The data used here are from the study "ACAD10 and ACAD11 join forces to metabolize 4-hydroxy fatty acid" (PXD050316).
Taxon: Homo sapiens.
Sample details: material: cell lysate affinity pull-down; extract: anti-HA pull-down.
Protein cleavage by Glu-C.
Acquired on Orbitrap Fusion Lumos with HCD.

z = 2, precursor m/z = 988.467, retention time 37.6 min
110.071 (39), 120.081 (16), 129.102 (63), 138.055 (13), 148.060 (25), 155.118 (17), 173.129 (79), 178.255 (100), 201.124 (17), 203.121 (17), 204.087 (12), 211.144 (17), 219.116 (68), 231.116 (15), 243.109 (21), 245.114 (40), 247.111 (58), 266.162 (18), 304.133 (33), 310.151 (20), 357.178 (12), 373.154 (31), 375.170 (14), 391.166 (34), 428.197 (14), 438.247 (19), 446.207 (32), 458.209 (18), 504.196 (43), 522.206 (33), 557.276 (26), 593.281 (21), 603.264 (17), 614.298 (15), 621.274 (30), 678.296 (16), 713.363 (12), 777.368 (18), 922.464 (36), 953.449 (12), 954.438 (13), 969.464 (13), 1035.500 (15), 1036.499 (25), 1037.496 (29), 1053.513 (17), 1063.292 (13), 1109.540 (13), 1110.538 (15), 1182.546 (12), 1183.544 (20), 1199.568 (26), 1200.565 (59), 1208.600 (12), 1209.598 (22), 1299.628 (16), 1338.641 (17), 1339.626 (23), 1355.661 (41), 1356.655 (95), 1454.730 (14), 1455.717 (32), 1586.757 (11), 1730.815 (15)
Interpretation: M(ox)VGSMVGVYNGKTFNQVE (confidence 0.99)
Mods: oxidation on M1; Monoisotopic mass: 1974.9179 Da; Share of listed intensity explained: 43%; Bond coverage: 10 of 17; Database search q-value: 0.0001; Measured neutral mass: 1974.919 Da; Stretches of unproven order: M1-V2, G11-V17
Peak annotations: 219.116 = a2, 247.111 = b2, 504.196 = b5-H2O, 1355.661 = y12, 922.464 = y8, 391.166 = b4, 304.133 = b3, 522.206 = b5, 373.154 = b4-H2O, 621.274 = b6, 1037.496 = y9 M+1, 1199.568 = y10, 557.276 = b6-CH4SO, 148.060 = y1, 1036.499 = y9, 593.281 = a6, 777.368 = b8, 458.209 = b5-CH4SO, 603.264 = b6-H2O, 1338.641 = y12-NH3, 678.296 = b7, 120.081 = imm. F, 614.298 = b7-CH4SO, 1454.730 = y13, 375.170 = int(VGSM), 1182.546 = y10-NH3, 713.363 = b8-CH4SO, 357.178 = y3-H2O